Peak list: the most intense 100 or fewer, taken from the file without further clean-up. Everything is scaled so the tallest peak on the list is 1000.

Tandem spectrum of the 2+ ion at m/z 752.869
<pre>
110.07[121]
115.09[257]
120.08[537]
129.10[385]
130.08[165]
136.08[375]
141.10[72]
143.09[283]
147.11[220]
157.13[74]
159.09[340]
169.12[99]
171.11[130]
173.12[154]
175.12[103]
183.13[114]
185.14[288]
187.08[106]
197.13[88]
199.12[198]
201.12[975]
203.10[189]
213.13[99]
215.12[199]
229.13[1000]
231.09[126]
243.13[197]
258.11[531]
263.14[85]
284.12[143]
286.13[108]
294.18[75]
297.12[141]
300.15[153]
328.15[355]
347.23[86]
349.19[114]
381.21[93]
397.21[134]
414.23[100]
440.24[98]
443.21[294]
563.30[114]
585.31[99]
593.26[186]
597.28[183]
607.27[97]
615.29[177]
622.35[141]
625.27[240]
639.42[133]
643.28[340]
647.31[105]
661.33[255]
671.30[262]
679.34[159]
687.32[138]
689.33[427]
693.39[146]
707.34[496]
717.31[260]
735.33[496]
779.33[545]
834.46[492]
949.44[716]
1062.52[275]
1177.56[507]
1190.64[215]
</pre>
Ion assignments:
- y1, 147.11
- y3, 349.19
- y5, 593.26
- y6, 779.33
- y8, 949.44
- y9, 1062.52
- y10, 1177.56
- b4, 443.21
- a2, 201.12
- imm(W), 159.09
Plausible peptides:
1) DLVDLGIWDEAMK [confident]
Modifications: none; Formula: C67H105N15O22S; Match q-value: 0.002; Stretches of unproven order: D1-V3, G6-I7, D9-E10, A11-M12

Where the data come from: The proteins were cleaved with trypsin.